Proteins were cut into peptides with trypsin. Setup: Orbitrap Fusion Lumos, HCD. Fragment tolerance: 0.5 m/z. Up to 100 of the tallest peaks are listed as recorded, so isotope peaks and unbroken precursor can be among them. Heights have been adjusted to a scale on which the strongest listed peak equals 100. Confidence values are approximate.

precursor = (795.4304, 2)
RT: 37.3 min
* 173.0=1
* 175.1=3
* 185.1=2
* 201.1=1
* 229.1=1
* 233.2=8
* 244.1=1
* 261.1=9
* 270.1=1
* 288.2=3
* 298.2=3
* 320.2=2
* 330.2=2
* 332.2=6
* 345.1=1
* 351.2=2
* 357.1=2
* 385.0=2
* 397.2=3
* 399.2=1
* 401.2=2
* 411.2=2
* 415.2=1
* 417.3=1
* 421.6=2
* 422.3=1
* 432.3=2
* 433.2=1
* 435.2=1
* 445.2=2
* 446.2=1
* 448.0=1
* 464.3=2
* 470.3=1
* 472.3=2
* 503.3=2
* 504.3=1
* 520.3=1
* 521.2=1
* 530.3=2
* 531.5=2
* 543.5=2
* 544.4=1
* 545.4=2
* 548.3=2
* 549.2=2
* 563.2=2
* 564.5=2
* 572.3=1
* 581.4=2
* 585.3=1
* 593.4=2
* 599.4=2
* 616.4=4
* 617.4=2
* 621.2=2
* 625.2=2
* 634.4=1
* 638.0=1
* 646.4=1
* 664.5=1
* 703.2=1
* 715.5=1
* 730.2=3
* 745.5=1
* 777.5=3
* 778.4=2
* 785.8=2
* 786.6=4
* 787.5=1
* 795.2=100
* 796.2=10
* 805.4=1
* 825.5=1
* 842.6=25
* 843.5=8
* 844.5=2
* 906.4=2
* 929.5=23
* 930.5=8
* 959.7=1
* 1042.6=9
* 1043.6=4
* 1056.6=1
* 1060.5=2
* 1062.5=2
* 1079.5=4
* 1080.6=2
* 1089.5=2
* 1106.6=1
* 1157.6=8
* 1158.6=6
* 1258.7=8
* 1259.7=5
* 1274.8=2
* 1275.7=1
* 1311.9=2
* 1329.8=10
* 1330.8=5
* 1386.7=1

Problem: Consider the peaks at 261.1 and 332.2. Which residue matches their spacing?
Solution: The two peaks differ by 71.1; this matches alanine (A), residue mass 71.0.

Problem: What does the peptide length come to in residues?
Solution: The peptide has 15 residues.

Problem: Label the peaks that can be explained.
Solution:
  175.1 y1 +R
  345.1 y3 +VA
  432.3 y4 +S
  545.4 y5 +L
  616.4 y6 +A
  745.5 y7 +E
  842.6 y8 +P
  929.5 y9 +S
  1042.6 y10 +L
  1157.6 y11 +D
  1258.7 y12 +T
  1329.8 y13 +A
  261.1 b2 +IF
  332.2 b3 +A
  548.3 b5 +TD
  229.1 y2-NH3
  599.4 y6-NH3
  825.5 y8-NH3
  530.3 b5-H2O
  233.2 a2
  520.3 a5
  786.6 prec-H2O++
  843.5 y8 M+1
  930.5 y9 M+1
  1043.6 y10 M+1
  1259.7 y12 M+1
  1330.8 y13 M+1

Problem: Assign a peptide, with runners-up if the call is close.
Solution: IFATDLSPEALSVAR [0.99]

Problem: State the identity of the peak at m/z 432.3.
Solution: For m/z 432.3, the assignment is y4: the last 4 residues (SVAR), charge 1+.

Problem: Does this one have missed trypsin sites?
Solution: None present.

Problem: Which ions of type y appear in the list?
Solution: y1, y3, y4, y5, y6, y7, y8, y9, y10, y11, y12 and y13.